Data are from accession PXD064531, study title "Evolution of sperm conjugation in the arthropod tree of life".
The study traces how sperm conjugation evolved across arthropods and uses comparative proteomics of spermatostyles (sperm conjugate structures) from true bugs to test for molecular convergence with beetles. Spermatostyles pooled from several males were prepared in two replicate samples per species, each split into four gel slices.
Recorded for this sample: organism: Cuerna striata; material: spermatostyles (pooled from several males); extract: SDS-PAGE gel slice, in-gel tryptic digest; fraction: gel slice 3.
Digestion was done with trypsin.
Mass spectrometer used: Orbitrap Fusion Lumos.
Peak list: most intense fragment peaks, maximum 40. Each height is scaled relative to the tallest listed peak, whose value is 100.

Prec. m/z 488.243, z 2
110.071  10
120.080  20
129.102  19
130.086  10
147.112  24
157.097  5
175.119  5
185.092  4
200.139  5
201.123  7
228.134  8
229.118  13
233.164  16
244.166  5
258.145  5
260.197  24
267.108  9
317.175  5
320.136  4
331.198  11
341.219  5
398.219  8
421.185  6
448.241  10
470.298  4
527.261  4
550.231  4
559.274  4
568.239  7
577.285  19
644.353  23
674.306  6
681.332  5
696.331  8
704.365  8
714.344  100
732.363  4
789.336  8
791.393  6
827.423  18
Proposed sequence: SPSPEYAPK (probable)
Bond coverage: 4 of 8 | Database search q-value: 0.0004 | Protein match: DUF4776 domain-containing protein (g.28630, A0A1B6FYN2) | Neutral mass: 974.471 Da
Ions assigned:
m/z 147.112: y1+
m/z 129.102: y1-H2O+
m/z 130.086: y1-NH3+
m/z 704.365: y6+
m/z 791.393: y7+
m/z 244.166: y2+
m/z 157.097: a2+
m/z 185.092: b2+